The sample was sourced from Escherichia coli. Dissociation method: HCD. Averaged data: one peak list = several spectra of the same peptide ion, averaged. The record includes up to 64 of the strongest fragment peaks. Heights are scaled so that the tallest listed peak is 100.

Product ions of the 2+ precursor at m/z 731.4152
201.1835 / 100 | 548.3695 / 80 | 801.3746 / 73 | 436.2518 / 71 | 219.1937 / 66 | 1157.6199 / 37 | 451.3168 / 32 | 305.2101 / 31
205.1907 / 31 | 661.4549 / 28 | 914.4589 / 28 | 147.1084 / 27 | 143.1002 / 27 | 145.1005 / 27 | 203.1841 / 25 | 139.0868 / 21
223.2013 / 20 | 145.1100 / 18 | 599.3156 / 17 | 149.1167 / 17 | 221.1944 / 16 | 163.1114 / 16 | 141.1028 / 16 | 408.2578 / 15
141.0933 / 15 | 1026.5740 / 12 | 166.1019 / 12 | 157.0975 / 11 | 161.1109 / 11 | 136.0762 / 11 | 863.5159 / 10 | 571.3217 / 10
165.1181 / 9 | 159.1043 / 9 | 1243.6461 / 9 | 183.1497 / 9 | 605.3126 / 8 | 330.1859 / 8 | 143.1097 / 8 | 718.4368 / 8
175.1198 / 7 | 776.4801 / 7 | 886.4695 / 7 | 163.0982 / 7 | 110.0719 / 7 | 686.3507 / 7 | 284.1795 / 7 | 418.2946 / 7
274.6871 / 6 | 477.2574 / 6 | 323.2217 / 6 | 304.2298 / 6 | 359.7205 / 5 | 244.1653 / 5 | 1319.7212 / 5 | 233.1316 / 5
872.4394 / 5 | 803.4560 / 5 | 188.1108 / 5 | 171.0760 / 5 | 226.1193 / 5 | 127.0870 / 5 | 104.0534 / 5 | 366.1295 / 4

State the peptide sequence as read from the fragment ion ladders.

With a charge of 2+, the precursor at m/z 731.4152 amounts to 1460.816 Da as a neutral molecule.

y ladder as read from the C-terminus, with water plus a proton (19.018) as the base:
y1 451.3168: +432.2990 = K(+304.21)
y2 548.3695: +97.0527 = P
y3 661.4549: +113.0854 = L/I
y4 776.4801: +115.0252 = D
y5 863.5159: +87.0358 = S
y6 1026.5740: +163.0581 = Y
From the last y ion to the whole peptide (MH+): 435.25 = M with the terminal +304.21

b ions in order from the N-terminus, measured from a proton (1.007):
b1 436.2518: +435.2445 = M with the terminal +304.21
b2 599.3156: +163.0638 = Y
b3 686.3507: +87.0351 = S
b4 801.3746: +115.0239 = D
b5 914.4589: +113.0843 = L/I
Beyond the last b ion, up to the whole peptide (MH+, less water): 529.35 = a gap (could be K(+304.21) + P, in either order)

The matched peptide is [iTRAQ8plex]-MYSDLPK[iTRAQ8plex], calculated mass 1460.816 Da. The steps do not tell L from I, so the letters chosen there are not shown by the ladders.

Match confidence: secure
Fragment assignments: y1+ (451.3168), y2+ (548.3695), y3+ (661.4549), y4+ (776.4801), y5+ (863.5159), y6+ (1026.5740), b1+ (436.2518), b2+ (599.3156), b3+ (686.3507), b4+ (801.3746), b5+ (914.4589), a1+ (408.2578), a2+ (571.3217), a5+ (886.4695), internal-YSD (366.1295), Imm-M (104.0534), Imm-Y (136.0762), whole tag (305.2101)